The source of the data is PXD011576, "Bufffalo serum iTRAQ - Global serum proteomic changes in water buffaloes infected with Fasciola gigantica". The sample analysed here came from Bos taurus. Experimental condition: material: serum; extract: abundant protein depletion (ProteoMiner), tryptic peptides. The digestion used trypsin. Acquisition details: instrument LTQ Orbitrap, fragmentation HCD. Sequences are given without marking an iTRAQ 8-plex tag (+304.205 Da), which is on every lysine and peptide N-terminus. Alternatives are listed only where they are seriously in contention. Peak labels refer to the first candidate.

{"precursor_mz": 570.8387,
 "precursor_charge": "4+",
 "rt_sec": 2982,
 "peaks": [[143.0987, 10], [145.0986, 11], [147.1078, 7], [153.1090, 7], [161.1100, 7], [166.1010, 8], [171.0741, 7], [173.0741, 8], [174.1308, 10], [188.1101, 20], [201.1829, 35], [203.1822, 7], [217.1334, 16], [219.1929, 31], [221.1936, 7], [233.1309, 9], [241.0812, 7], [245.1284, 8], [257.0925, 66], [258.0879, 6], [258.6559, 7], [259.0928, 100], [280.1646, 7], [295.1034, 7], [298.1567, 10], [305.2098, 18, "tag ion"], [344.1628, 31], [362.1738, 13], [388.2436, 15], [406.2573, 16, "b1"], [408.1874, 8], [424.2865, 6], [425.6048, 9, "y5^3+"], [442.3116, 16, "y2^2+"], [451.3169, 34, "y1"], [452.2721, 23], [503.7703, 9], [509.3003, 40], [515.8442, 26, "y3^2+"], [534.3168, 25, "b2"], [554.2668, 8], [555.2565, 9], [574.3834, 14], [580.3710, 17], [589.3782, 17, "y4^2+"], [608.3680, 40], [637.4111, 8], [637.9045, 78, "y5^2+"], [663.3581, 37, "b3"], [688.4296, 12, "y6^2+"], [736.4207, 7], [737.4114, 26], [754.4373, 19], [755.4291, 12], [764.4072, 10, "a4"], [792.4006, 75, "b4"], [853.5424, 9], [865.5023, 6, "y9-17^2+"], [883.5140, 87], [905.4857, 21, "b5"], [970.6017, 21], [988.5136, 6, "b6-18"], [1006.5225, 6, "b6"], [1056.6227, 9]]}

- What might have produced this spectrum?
  TQEELTPFFKK
Match probability: 99%

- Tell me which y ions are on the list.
  y1, y2, y3, y4, y5 and y6.

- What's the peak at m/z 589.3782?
  m/z 589.3782 is due to y4^2+, that is, the last 4 residues (FFKK), charge 2+.

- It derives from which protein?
  Apolipoprotein A-II (APOA2, P81644), residues 68 to 78.